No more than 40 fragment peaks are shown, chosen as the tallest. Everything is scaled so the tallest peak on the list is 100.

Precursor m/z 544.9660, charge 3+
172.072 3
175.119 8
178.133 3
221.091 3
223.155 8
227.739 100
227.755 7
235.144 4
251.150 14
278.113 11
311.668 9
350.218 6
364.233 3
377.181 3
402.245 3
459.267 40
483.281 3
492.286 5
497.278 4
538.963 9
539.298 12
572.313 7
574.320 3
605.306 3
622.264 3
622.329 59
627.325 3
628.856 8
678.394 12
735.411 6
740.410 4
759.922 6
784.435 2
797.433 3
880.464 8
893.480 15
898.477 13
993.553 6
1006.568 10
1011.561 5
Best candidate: GGYVLHIGTIYGNLR
Confidence: 99%
Calculated monoisotopic mass: 1631.8784 Da
Intensity explained: 70%
Bonds covered: 12 of 14
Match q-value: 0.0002
Residues the ladder does not order: N13-L14
Fragment annotation:
ion	m/z
internal-GN	172.07
y1	175.12
internal-GY	221.09
internal-LH-CO	223.16
internal-LH	251.15
b3	278.11
y5 2+	311.67
internal-VLH	350.22
internal-LHI	364.23
b4	377.18
y3	402.25
y4	459.27
b10-H2O 2+	497.28
precursor-H2O 3+	538.96
precursor-H2O 3+ iso1	539.30
y10 2+	572.31
y5-NH3	605.31
y5	622.33
b6	627.33
y11 2+	628.86
y12 2+	678.39
y6	735.41
b7	740.41
y13 2+	759.92
b8	797.43
b9-H2O	880.46
y8	893.48
b9	898.48
b10-H2O	993.55
y9	1006.57
b10	1011.56

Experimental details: The proteins underwent trypsin digestion. Precursor fragmentation: HCD.